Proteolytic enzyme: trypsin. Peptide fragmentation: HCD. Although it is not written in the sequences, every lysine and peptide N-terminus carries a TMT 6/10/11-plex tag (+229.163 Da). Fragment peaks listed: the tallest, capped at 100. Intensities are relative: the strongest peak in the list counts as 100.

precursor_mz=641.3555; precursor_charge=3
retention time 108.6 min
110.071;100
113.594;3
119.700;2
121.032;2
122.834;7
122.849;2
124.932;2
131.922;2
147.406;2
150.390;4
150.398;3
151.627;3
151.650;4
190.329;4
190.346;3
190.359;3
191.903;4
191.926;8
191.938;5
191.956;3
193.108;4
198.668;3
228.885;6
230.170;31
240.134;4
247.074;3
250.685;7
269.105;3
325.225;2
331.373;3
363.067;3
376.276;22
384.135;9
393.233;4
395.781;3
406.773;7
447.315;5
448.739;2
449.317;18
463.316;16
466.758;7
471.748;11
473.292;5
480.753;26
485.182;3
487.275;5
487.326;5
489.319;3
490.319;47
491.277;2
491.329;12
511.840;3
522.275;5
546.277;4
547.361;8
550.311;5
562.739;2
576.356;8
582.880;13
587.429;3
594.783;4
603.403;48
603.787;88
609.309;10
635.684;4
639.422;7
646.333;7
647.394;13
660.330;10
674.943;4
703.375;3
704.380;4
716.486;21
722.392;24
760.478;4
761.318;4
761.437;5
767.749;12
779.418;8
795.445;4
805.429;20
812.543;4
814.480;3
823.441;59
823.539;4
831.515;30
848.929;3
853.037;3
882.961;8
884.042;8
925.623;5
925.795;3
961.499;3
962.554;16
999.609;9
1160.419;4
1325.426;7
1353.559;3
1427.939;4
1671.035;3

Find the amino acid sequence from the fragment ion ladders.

The precursor ion (m/z 641.3555, charge 3+) has a neutral mass of 1921.045 Da.

y series, read from the C-terminus, starting from water plus a proton (19.018):
y1 376.276: +357.258 = K(+229.16)
y2 490.319: +114.043 = N
y3 603.403: +113.084 = L/I
y4 716.486: +113.083 = L/I
y5 831.515: +115.029 = D
y6 962.554: +131.039 = M
From: last y ion; to: whole peptide (MH+); difference: 959.50 = a stretch that the mass alone does not identify

The b ions, taken from the N-terminus, build up from a proton (1.007):
b1 393.233: +392.226 = Y with the terminal +229.16
b2 522.275: +129.042 = E
b3 609.309: +87.034 = S
b4 722.392: +113.083 = L/I
b5 823.441: +101.049 = T

From b 823.441, y 962.554 and the neutral mass: 137.06 = H

The peptide in the match is YESLTHMDIINK, at 1921.038 Da by calculation. Note that the steps do not separate L from I.

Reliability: high
Fragment assignments: immonium H (110.071); whole tag (230.170); internal MD (247.074); internal HM (269.105); y1+ (376.276); internal HMD (384.135); b1+ (393.233); b6-H2O++ (471.748); y2-NH3+ (473.292); b6++ (480.753); internal THMD (485.182); y2+ (490.319); b2+ (522.275); b7++ (546.277); y7++ (550.311); b8-H2O++ (594.783); y3+ (603.403); b8++ (603.787); b3+ (609.309); parent-NH3+++ (635.684); b9++ (660.330); b4-H2O+ (704.380); y4+ (716.486); b4+ (722.392); a5+ (795.445); b5-H2O+ (805.429); b5+ (823.441); y5+ (831.515); y6+ (962.554)
Another precursor seems to contribute: KPAGIPAALAEAK [z=3] - y2+ (447.315); y3+ (576.356); y4+ (647.394); y5+ (760.478); b4+ (812.543); b5+ (925.623); y8+ (999.609)